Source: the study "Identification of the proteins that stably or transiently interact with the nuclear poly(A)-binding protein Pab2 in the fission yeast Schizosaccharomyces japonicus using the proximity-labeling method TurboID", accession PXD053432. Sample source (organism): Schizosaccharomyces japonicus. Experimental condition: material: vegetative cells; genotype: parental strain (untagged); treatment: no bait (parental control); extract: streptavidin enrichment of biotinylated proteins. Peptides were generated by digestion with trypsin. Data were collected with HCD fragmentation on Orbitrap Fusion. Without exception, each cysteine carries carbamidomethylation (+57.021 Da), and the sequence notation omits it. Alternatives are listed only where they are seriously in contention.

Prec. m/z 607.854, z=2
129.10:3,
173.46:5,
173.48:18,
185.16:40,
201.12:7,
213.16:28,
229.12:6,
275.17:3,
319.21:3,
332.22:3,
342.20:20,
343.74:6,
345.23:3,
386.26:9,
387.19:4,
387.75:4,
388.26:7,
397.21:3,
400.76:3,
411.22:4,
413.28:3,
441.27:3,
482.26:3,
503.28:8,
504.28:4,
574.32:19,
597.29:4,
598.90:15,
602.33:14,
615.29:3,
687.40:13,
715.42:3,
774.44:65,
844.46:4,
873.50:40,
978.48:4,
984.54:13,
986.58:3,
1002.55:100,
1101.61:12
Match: IVEVSLADLQK [99%]
Modified residues: none; Formula: C54H95N13O18; Monoisotopic mass: 1213.6918 Da; Share of listed intensity explained: 77%; Bond coverage: 9 of 10; Order taken from the database: Q10-K11
Annotation: y1-H2O (129.10), a2 (185.16), internal-SL (201.12), b2 (213.16), internal-VE (229.12), y2 (275.17), b3 (342.20), internal-SLAD (387.19), y3 (388.26), a4 (413.28), b4 (441.27), y4 (503.28), y5 (574.32), y6 (687.40), y7 (774.44), y8 (873.50), y9-H2O (984.54), y9 (1002.55), y10 (1101.61)